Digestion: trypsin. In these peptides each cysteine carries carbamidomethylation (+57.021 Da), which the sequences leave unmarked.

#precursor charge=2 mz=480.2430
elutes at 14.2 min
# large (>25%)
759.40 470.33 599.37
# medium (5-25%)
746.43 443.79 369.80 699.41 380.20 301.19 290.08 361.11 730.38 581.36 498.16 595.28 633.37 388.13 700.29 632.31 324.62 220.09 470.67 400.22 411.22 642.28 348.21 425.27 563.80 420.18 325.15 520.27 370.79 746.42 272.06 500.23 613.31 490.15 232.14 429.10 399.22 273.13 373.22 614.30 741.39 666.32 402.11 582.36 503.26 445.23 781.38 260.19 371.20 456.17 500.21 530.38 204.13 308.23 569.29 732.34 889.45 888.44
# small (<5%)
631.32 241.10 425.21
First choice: AECEPLLK
Probability correct: 0.99
Mods: only the fixed ones
Precursor mass error: -8.2 ppm
Cleavages seen: 5 of 7
Measured neutral mass: 958.471 Da
Ion assignments: internal-EC = 290.08 | b3 = 361.11 | y6-H2O++ = 371.20 | y6++ = 380.20 | y4 = 470.33 | b4 = 490.15 | internal-CEPL = 500.21 | y5-H2O = 581.36 | y5 = 599.37 | b6 = 700.29 | y6-H2O = 741.39 | y6 = 759.40 | y7 = 888.44 | y7 iso1 = 889.45